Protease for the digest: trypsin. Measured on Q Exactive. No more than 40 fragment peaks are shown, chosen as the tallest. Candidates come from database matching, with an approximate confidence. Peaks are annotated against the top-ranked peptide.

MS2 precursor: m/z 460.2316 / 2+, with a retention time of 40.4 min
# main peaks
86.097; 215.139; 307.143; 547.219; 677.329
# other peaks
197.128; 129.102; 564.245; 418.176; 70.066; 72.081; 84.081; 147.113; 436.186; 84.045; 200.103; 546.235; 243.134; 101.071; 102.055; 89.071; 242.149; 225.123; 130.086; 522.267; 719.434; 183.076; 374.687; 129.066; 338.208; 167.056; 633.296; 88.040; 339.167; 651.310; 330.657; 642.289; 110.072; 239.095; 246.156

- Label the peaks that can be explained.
  147.113  y1
307.143  y2
436.186  y3
564.245  y4
677.329  y5
339.167  y5++
243.134  b2
129.102  y1-H2O
130.086  y1-NH3
418.176  y3-H2O
546.235  y4-H2O
547.219  y4-NH3
330.657  y5-NH3++
225.123  b2-H2O
338.208  b3-H2O
102.055  a1
215.139  a2
242.149  int. LQ
84.045  immonium E-H2O
84.081  immonium K-NH3
86.097  immonium L/I
101.071  immonium Q

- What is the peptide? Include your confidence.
  * ELLQEC[+57.0215]K | 99%

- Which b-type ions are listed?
  b2.